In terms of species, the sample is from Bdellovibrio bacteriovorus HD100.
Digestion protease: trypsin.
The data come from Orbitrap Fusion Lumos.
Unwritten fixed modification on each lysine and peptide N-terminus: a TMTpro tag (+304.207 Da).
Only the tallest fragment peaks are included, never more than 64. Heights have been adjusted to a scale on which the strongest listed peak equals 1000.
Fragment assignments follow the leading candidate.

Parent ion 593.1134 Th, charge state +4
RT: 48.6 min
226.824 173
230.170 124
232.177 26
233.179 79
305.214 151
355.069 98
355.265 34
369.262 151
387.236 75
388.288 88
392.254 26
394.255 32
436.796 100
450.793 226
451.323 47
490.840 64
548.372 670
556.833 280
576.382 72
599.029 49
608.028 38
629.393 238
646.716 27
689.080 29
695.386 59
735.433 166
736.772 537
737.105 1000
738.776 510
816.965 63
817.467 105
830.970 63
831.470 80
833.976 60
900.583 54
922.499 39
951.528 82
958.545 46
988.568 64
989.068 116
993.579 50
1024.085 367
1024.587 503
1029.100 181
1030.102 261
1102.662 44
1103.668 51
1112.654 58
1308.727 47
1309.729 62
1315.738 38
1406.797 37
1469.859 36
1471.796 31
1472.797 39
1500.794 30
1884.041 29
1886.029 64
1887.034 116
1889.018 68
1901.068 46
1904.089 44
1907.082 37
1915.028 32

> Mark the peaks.
y1 (451.323), y2 (548.372), y3++ (490.840), y5++ (629.393), y7 (1469.859), y7++ (735.433), y8++ (816.965), b1++ (369.262), b2 (900.583), b2++ (450.793), b4 (1112.654), b4++ (556.833), b6++ (695.386), b7+++ (608.028), int. PDYNK (922.499), whole tag (305.214), y8++ iso1 (817.467)

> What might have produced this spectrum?
KYPDYNKPK
Reliability: high, 99%

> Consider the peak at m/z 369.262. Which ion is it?
The peak at m/z 369.262 comes from b1++, that is, the first residue (K), charge 2+.